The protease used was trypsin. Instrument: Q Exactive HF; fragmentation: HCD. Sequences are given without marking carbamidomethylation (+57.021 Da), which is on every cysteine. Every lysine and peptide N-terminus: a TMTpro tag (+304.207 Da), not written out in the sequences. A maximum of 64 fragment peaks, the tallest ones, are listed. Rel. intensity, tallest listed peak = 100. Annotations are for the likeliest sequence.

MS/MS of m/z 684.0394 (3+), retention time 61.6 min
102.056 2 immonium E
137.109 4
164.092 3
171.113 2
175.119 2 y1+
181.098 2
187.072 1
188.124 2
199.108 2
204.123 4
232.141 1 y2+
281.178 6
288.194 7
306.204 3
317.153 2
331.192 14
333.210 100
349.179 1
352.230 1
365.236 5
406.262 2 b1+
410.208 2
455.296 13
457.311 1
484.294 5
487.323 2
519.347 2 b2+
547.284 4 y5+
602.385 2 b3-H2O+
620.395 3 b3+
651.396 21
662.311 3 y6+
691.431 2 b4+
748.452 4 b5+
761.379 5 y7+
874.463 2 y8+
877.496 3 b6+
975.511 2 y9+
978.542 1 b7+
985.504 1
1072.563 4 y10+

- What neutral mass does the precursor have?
  2049.096 Da, which is the difference m/z − 1.00728 multiplied by 3.

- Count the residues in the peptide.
  The peptide is 17 residues long.

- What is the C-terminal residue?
  Arginine, R.

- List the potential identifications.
  TLTAGETPTIVDTDVGR, high

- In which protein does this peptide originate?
  Omega-amidase, chloroplastic (NLP3, Q8RUF8), residues 220 to 236; it is shared, with other genes numbering 4.

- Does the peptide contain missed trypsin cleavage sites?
  Missed sites: 0.